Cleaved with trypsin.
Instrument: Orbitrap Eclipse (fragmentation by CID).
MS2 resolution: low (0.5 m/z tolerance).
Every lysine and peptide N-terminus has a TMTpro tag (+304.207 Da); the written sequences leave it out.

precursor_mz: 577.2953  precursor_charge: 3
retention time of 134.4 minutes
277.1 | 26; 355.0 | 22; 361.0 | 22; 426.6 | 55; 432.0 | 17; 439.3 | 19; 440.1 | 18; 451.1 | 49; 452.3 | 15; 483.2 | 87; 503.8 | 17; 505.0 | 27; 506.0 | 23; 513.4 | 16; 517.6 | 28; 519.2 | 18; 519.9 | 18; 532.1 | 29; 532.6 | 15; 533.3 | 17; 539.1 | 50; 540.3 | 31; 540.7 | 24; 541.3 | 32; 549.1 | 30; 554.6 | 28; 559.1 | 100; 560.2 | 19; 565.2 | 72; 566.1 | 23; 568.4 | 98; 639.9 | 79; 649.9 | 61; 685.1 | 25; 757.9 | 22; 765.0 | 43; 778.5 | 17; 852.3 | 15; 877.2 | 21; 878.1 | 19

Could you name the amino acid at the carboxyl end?
R, arginine.

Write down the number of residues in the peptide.
A total of 13 residues.

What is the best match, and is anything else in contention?
TVAEM[Oxidation]IDAFADAR
Assignment confidence: near certain, 99%
Also possible: -

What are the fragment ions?
y3 = 361.0, y4 = 432.0, y7 = 765.0, y9^2+ = 513.4, b2 = 505.0, b5 = 852.3, b6^2+ = 483.2, b7^2+ = 540.7, b10^2+ = 685.1, b12^2+ = 778.5, b9^2+ or y6 = 649.9

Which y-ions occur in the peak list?
y3, y4, y7 and y9.

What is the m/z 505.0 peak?
m/z 505.0 is due to b2, that is, the first 2 residues (TV), charge 1+.

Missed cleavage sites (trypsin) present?
No, none.